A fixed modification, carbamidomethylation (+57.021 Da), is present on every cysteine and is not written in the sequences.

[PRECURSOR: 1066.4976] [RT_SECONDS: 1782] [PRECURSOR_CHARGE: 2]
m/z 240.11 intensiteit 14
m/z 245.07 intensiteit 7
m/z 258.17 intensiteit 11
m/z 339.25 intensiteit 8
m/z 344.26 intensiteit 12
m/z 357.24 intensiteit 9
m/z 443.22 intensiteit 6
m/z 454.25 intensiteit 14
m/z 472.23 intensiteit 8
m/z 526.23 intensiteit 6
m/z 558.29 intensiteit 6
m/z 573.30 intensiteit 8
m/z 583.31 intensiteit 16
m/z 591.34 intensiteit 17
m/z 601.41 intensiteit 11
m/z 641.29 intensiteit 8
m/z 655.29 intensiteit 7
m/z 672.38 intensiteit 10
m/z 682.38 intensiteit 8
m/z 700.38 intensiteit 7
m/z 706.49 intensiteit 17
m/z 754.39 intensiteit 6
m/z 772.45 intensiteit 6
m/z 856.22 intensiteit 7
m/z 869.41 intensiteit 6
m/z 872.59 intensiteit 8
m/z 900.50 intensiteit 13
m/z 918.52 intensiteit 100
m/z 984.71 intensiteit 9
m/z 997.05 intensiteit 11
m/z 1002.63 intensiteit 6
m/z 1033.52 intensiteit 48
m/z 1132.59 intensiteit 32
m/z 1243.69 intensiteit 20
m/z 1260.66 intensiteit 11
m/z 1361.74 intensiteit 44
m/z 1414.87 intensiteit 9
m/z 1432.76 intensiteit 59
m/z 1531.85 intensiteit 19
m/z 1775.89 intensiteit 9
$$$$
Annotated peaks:
240.11	b2-H2O
258.17	b2
339.25	b3-H2O
344.26	y3-NH3
357.24	b3
454.25	b4-H2O
472.23	b4
573.30	a5
583.31	b5-H2O
591.34	y5
601.41	b5
672.38	a6
682.38	b6-H2O
700.38	b6
706.49	y6
754.39	b7-NH3
872.59	b8
900.50	y8-H2O
918.52	y8
1033.52	y9
1132.59	y10
1243.69	y11-NH3
1260.66	y11
1361.74	y12
1432.76	y13
1531.85	y14
1775.89	y16
Sequence: EQVDEVATQVDPDDTETLK, 99%
Mods: none
Formula: C88H142N22O39
Calculated monoisotopic mass: 2130.9805 Da
Stretches of unproven order: E1-Q2, P12-D13, T15-K19

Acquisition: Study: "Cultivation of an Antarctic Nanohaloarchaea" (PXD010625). Sample details: run type: fraction series; organism: Candidatus Nanohaloarchaeum antarcticus with Halorubrum lacusprofundi (enrichment co-culture); material: cells (whole cell protein extract); extract: SDS-PAGE gel slice, in-gel trypsin digest; fraction: gel slice 175-315 kDa. Protease: trypsin. MS used: Orbitrap Fusion Lumos. Fragment tolerance: 0.5 m/z.